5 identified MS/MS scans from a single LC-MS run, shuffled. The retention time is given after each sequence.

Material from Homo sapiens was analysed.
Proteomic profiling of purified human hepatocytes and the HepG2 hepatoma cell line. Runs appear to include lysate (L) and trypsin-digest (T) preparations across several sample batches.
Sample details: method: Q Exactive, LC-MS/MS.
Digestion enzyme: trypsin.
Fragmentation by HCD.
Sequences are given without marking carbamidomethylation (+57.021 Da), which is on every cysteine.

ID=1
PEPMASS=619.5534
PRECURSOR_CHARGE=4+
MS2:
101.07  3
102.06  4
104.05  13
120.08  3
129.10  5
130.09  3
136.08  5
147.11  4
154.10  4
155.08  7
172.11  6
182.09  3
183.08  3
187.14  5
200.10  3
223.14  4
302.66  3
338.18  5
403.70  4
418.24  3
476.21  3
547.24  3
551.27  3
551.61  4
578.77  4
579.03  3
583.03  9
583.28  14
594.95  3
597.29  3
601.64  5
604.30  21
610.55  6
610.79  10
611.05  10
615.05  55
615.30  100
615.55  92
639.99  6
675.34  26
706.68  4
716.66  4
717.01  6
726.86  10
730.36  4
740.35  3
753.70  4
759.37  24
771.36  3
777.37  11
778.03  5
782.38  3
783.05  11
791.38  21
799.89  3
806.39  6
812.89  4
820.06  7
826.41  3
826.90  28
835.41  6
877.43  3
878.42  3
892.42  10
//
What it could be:
#1 QASAAEDRIRELEEAMAGERDK [99%]
Ion assignments: 101.07 -> a1+ | 102.06 -> imm. E | 104.05 -> imm. M | 129.10 -> y1-H2O+ | 130.09 -> y1-NH3+ | 147.11 -> y1+ | 172.11 -> a2+ | 182.09 -> b2-H2O+ | 183.08 -> b2-NH3+ | 200.10 -> b2+ | 302.66 -> y5++ | 338.18 -> y6++ | 403.70 -> y7++ | 418.24 -> y3+ | 601.64 -> y15+++ | 604.30 -> y5+ | 615.05 -> p-H2O++++ | 615.30 -> p-NH3++++ | 615.55 -> p-NH3++++ isotope | 639.99 -> y16+++ | 675.34 -> y6+ | 706.68 -> y18+++ | 726.86 -> b13-NH3++ | 730.36 -> y19+++ | 759.37 -> y20+++ | 783.05 -> y21+++ | 791.38 -> b14-NH3++ | 799.89 -> b14++ | 806.39 -> y7+ | 826.41 -> b15-H2O++ | 826.90 -> b15-NH3++ | 835.41 -> b15++ | 877.43 -> y8+ | 892.42 -> b16-NH3++
Eluted at 118.4 min

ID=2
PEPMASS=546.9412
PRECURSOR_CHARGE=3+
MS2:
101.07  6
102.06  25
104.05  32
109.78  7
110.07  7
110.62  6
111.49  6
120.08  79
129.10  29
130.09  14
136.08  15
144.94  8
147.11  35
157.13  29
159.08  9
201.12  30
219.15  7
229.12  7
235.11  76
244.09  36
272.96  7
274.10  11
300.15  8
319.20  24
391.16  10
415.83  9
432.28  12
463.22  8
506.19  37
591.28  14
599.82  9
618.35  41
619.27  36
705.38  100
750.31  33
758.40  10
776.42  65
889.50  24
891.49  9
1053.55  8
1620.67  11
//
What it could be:
#1 DFQDLMLASGELTAK [98%]
Ion assignments: 101.07 -> imm. Q | 102.06 -> imm. E | 104.05 -> imm. M | 120.08 -> imm. F | 129.10 -> y1-H2O+ | 130.09 -> y1-NH3+ | 147.11 -> y1+ | 159.08 -> internal AS | 201.12 -> y2-NH3+ | 229.12 -> internal DL | 235.11 -> a2+ | 244.09 -> internal QD | 274.10 -> internal SGE | 300.15 -> internal GEL | 319.20 -> y3+ | 391.16 -> b3+ | 432.28 -> y4+ | 506.19 -> b4+ | 591.28 -> a5+ | 618.35 -> y6+ | 619.27 -> b5+ | 705.38 -> y7+ | 750.31 -> b6+ | 758.40 -> y8-H2O+ | 776.42 -> y8+ | 889.50 -> y9+
Eluted at 174.3 min

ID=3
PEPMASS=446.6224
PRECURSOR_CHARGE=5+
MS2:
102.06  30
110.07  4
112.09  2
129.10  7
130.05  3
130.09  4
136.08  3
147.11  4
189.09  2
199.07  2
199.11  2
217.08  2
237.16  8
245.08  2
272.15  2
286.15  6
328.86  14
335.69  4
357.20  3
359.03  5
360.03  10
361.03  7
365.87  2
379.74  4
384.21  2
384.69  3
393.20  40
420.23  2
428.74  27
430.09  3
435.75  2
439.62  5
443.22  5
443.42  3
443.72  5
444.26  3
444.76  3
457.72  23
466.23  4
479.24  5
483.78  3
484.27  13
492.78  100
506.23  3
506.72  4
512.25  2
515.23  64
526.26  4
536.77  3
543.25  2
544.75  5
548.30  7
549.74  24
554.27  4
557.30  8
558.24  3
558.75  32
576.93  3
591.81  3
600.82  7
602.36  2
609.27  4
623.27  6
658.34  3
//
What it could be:
#1 REREVDEDSEPEREVRAK [99%]
Ion assignments: 102.06 -> imm. E | 112.09 -> imm. R-NH3 | 129.10 -> y1-H2O+ | 130.09 -> y1-NH3+ | 147.11 -> y1+ | 189.09 -> internal SE-CO | 199.07 -> internal SE-H2O | 217.08 -> internal SE | 237.16 -> y4++ | 245.08 -> internal DE | 286.15 -> b2+ | 328.86 -> y8+++ | 335.69 -> b5++ | 379.74 -> y6++ | 384.69 -> b6-NH3++ | 393.20 -> b6++ | 435.75 -> y7-NH3++ | 443.22 -> p-NH3^5 | 443.42 -> p-NH3^5 isotope | 444.26 -> y7++ | 457.72 -> b7++ | 483.78 -> y8-H2O++ | 484.27 -> y8-NH3++ | 492.78 -> y8++ | 506.23 -> b8-H2O++ | 506.72 -> b8-NH3++ | 512.25 -> internal EPER | 515.23 -> b8++ | 543.25 -> b13+++ | 548.30 -> y9-H2O++ | 549.74 -> b9-H2O++ | 554.27 -> b4-NH3+ | 557.30 -> y9++ | 558.75 -> b9++ | 591.81 -> y10-H2O++ | 600.82 -> y10++ | 602.36 -> y5+ | 623.27 -> b10++ | 658.34 -> y11++
Eluted at 6.2 min

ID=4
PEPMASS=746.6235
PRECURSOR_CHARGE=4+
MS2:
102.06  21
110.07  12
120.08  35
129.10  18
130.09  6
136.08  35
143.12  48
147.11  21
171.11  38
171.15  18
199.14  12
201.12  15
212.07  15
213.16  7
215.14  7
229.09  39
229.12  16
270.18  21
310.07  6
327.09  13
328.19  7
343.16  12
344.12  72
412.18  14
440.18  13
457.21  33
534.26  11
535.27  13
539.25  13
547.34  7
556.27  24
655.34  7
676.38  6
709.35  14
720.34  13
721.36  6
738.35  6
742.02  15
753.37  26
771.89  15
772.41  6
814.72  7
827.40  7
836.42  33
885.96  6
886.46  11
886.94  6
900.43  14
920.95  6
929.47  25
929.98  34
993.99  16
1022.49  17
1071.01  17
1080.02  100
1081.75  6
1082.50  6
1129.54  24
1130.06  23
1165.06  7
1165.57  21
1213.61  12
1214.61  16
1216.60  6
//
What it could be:
#1 NNDLVVAVN[Deamidated]GESVETLDHDSVVEMIRK [99%]
Ion assignments: 102.06 -> imm. E | 110.07 -> imm. H | 129.10 -> y1-H2O+ | 130.09 -> y1-NH3+ | 143.12 -> internal VA-CO | 147.11 -> y1+ | 171.11 -> internal VA | 171.15 -> internal VV-CO | 199.14 -> internal VV | 201.12 -> internal DL-CO | 212.07 -> b2-NH3+ | 213.16 -> internal LV | 215.14 -> internal TL | 229.09 -> b2+ | 229.12 -> internal DL | 270.18 -> internal VVA | 327.09 -> b3-NH3+ | 328.19 -> internal DLV | 343.16 -> internal NDL | 344.12 -> b3+ | 440.18 -> b4-NH3+ | 457.21 -> b4+ | 539.25 -> b5-NH3+ | 547.34 -> y4+ | 556.27 -> b5+ | 655.34 -> b6+ | 676.38 -> y5+ | 709.35 -> b7-NH3+ | 720.34 -> y19+++ | 721.36 -> y12++ | 753.37 -> y20+++ | 771.89 -> y13++ | 827.40 -> y14-H2O++ | 836.42 -> y14++ | 885.96 -> y15++ | 886.46 -> y15++ isotope | 920.95 -> y16-NH3++ | 929.47 -> y16++ | 929.98 -> y16++ isotope | 993.99 -> y17++ | 1022.49 -> y18++ | 1071.01 -> y19-H2O++ | 1080.02 -> y19++ | 1129.54 -> y20++ | 1165.06 -> y21++ | 1214.61 -> y22++
Eluted at 161.7 min

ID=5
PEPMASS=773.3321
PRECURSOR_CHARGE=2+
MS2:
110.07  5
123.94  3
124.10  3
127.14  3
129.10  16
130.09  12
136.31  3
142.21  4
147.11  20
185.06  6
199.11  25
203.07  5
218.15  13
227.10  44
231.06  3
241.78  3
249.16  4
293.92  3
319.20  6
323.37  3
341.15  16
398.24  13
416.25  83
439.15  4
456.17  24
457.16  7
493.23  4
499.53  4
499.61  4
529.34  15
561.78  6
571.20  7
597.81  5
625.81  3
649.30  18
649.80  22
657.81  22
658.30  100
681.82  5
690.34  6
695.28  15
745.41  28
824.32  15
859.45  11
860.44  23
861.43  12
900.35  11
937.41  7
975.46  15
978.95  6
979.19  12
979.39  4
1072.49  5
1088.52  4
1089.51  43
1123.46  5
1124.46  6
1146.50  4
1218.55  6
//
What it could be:
#1 DDPENDN[Deamidated]SELPTAK [99%]
Ion assignments: 129.10 -> y1-H2O+ | 130.09 -> y1-NH3+ | 147.11 -> y1+ | 199.11 -> internal PT | 203.07 -> a2+ | 218.15 -> y2+ | 227.10 -> internal PE | 231.06 -> b2+ | 319.20 -> y3+ | 341.15 -> internal PEN | 398.24 -> y4-H2O+ | 416.25 -> y4+ | 439.15 -> b4-H2O+ | 456.17 -> internal DPEN | 457.16 -> b4+ | 529.34 -> y5+ | 571.20 -> b5+ | 649.30 -> y12-H2O++ | 649.80 -> y12-NH3++ | 658.30 -> y12++ | 745.41 -> y7+ | 860.44 -> y8+ | 975.46 -> y9+ | 1072.49 -> y10-NH3+ | 1089.51 -> y10+ | 1218.55 -> y11+
Eluted at 19.8 min